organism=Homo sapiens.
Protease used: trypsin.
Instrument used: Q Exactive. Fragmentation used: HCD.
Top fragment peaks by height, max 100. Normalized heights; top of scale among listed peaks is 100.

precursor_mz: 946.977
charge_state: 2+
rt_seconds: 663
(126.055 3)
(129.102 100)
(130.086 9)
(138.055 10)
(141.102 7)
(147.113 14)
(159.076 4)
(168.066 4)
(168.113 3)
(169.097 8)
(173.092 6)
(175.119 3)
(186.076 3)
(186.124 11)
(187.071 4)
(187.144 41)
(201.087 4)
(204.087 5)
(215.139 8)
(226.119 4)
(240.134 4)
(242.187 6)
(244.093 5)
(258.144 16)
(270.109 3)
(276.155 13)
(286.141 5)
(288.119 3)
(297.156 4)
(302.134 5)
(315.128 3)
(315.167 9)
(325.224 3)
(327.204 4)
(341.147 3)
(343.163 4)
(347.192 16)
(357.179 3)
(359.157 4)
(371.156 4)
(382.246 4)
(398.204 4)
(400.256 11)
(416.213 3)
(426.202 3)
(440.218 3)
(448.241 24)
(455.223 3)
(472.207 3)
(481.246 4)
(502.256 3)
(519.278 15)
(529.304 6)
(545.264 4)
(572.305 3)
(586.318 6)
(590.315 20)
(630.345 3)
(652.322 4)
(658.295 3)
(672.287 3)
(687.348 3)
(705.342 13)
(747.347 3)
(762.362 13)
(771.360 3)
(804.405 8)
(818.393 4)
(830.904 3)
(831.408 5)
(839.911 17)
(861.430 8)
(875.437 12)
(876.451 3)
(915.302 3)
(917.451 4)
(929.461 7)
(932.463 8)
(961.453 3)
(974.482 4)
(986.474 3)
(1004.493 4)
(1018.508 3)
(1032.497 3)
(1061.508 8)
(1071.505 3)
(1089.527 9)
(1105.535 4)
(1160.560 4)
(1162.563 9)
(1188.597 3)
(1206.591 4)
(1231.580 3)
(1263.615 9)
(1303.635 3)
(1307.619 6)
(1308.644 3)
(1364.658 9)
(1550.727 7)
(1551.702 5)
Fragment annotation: y1 +K 147.113, y2 +E 276.155, y3 +A 347.192, y4 +T 448.241, y5 +A 519.278, y6 +A 590.315, y7 +D 705.342, y8 +V 804.405, y9 +A 875.437, y10 +E(+57.02) 1061.508, y11 +T 1162.563, y12 +T 1263.615, y13 +T 1364.658, y14^2+ +E 747.347, y15 +G 1550.727, y16^2+ +K 839.911, b2 +TL 215.139, b4 +KG 400.256, b5 +E 529.304, b6 +T 630.345, b9 +TTE(+57.02) 1018.508, b10 +A 1089.527, b11 +V 1188.597, b12 +D 1303.635, b12^2+ 652.322, y1-H2O 129.102, y1-NH3 130.086, y2-H2O 258.144, y5-NH3 502.256, y6-H2O 572.305, y16-H2O^2+ 830.904, y16-NH3^2+ 831.408, b3-H2O 325.224, b4-H2O 382.246, a2 187.144, internal-GE-CO 159.076, internal-AT 173.092, internal-KG 186.124, internal-GE 187.071, internal-AE 201.087, internal-LK 242.187, internal-TE(+57.02)-H2O 270.109, internal-AVD 286.141, internal-TE(+57.02) 288.119, internal-KGE-H2O 297.156, internal-TAE 302.134, internal-KGE 315.167, internal-TE(+57.02)A-H2O 341.147, internal-E(+57.02)AV 357.179, internal-TE(+57.02)A 359.157, internal-KGET 416.213, internal-E(+57.02)AVD 472.207
Peptide: TLKGETTTE(+57.02)AVDAATAEK, uncertain, 55% or TLKGE(+57.02)TTTEAVDAATAEK, outside chance, 10%
Same sequence; the site is what is uncertain.
Neutral mass: 1891.939 Da